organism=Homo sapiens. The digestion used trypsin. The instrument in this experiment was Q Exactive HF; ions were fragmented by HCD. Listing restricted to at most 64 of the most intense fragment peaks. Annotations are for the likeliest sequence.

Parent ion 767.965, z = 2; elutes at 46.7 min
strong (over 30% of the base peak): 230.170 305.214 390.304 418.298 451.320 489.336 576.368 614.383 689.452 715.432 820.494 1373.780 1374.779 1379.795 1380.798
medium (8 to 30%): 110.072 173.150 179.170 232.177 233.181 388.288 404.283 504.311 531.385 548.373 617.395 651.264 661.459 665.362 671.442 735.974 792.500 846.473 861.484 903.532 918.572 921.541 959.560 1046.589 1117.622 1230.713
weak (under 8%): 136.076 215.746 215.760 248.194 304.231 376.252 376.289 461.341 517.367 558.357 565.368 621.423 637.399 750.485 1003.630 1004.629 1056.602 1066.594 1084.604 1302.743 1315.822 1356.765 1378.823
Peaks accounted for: 418.298 [b1] | 451.320 [y1] | 305.214 [cleaved tag] | 576.368 [b3] | 689.452 [b4] | 715.432 [y3] | 489.336 [b2] | 390.304 [a1] | 614.383 [y2] | 820.494 [b5] | 846.473 [y4] | 921.541 [b6] | 1117.622 [y7] | 1046.589 [y6] | 671.442 [b4-H2O] | 661.459 [a4] | 959.560 [y5] | 548.373 [a3] | 903.532 [b6-H2O] | 792.500 [a5] | 558.357 [b3-H2O] | 1066.594 [b7-H2O] | 136.076 [imm(Y)] | 1084.604 [b7] | 461.341 [a2] | 1056.602 [a7]
Sequence: [TMTpro]-LASLMTYK[TMTpro] - almost certain, 99%
Chemical formula: C58[13C]14H121N11[15N]4O18S
Monoisotopic mass: 1533.9086 Da
Matched intensity: 58%
Precursor neutral mass: 1533.915 Da